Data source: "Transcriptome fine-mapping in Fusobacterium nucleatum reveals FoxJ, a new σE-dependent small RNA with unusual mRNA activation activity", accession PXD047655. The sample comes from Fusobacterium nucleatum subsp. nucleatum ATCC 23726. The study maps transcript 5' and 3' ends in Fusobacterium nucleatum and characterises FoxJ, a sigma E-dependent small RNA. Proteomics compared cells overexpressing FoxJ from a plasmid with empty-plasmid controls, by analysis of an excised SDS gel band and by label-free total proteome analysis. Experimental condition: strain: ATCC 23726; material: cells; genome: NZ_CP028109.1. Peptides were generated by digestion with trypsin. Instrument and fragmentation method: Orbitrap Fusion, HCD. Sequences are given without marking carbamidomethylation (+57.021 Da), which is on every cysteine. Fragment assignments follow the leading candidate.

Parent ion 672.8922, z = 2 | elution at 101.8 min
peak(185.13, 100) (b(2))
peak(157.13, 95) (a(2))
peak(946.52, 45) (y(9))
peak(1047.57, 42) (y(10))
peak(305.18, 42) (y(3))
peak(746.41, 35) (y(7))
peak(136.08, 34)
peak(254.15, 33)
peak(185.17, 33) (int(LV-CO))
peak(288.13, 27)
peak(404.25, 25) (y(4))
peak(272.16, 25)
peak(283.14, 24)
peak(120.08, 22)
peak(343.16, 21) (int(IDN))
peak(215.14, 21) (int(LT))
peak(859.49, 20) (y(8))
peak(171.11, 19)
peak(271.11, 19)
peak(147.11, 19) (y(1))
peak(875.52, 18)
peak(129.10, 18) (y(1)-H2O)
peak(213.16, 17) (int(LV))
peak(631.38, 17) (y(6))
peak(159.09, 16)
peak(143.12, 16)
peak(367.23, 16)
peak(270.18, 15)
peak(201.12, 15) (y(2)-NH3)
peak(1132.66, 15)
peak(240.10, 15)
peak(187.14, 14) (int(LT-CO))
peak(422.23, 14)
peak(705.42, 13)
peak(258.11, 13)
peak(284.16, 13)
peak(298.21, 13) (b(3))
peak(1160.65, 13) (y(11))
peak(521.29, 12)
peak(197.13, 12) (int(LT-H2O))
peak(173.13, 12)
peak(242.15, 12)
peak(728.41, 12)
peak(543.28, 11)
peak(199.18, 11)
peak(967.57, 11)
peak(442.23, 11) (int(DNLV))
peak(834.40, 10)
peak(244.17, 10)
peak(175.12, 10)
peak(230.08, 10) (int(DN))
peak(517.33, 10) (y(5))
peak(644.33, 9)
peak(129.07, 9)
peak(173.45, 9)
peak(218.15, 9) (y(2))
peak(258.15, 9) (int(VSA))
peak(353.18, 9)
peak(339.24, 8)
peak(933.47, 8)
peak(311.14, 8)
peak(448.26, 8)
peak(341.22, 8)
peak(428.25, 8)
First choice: ALLTSIDNLVSAK, 0.99
Chemical formula: C59H105N15O20
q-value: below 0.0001
Protein match: DUF4132 domain-containing protein (HMPREF0397_1478, D5RE43)
Taxon: Fusobacterium nucleatum
Observed mass: 1343.770 Da
Order not fixed by the main ion series: A1-L2
Further peaks fit a co-eluting peptide: GLVAAVEAADAMVK (2+, m/z 672.86): 171.11 b(2) | 270.18 b(3) | 341.22 b(4) | 448.26 y(4) | 834.40 y(8) | 933.47 y(9)